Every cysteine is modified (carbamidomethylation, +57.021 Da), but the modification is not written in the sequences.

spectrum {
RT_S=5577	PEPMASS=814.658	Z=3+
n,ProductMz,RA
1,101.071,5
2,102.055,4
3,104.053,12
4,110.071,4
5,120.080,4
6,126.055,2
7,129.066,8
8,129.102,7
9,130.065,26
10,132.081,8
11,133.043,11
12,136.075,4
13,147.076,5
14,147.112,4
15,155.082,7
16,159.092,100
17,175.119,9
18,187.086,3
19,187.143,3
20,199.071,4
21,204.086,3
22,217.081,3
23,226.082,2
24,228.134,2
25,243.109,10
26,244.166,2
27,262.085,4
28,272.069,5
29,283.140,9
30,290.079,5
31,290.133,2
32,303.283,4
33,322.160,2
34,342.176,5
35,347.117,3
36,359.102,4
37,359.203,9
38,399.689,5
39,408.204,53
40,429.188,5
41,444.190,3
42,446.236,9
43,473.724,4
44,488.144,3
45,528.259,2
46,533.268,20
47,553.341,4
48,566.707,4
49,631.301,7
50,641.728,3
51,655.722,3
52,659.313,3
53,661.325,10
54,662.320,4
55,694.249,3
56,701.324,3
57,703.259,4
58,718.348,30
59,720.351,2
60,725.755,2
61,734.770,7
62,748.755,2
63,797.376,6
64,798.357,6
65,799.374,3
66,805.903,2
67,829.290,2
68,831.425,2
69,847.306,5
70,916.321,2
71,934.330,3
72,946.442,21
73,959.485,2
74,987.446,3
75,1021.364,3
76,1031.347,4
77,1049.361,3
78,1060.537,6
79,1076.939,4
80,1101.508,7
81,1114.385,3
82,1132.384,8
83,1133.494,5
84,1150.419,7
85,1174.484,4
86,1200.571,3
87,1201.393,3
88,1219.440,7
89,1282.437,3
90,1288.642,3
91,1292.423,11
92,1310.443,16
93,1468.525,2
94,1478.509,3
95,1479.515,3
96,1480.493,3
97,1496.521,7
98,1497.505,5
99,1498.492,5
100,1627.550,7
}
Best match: ECSEFGHSDTCWMPGQSSPSR
How sure: 99%
Mods: only the fixed ones; Intensity explained: 67%; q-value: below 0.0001; Organism: Homo sapiens
Interpreted peaks: 159.09 [Imm-W] | 408.20 [y8++] | 718.35 [y7] | 946.44 [y9] | 533.27 [y5] | 1310.44 [b11] | 104.05 [Imm-M] | 1292.42 [b11-H2O] | 133.04 [Imm-C(cam)] | 661.33 [y6] | 359.20 [y3] | 175.12 [y1] | 283.14 [int(PGQ)] | 446.24 [y4] | 1627.55 [b13] | 1496.52 [b12] | 155.08 [int(PG)] | 1150.42 [b10] | 272.07 [b2-H2O] | 429.19 [int(FGHS)] | 101.07 [Imm-Q] | 290.08 [b2] | 847.31 [b7] | 342.18 [y3-NH3] | 399.69 [y8-NH3++] | 1031.35 [b9-H2O] | 473.72 [y9++] | 262.09 [a2] | 110.07 [Imm-H] | 120.08 [Imm-F] | 199.07 [int(SE-H2O)] | 566.71 [b10-H2O++] | 102.06 [a1] | 359.10 [b3-H2O] | 1076.94 [y19++] | 701.32 [y7-NH3] | 1049.36 [b9] | 347.12 [int(CW)] | 217.08 [int(SE)] | 1282.44 [a11] | 488.14 [b4-H2O] | 934.33 [b8] | 1479.52 [b12-H2O 13C] | 1478.51 [b12-H2O] | 655.72 [b11++] | 1021.36 [a9] | 1468.53 [a12] | 322.16 [y6-H2O++] | 916.32 [b8-H2O] | 829.29 [b7-H2O] | 748.76 [b12++]

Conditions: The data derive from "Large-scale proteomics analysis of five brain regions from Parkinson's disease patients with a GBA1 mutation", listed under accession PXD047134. Sample source (organism): Homo sapiens. Conditions of this sample: material: brain tissue; clinical group: idiopathic Parkinson's disease. Protease used: trypsin. Acquired on Q Exactive HF with HCD.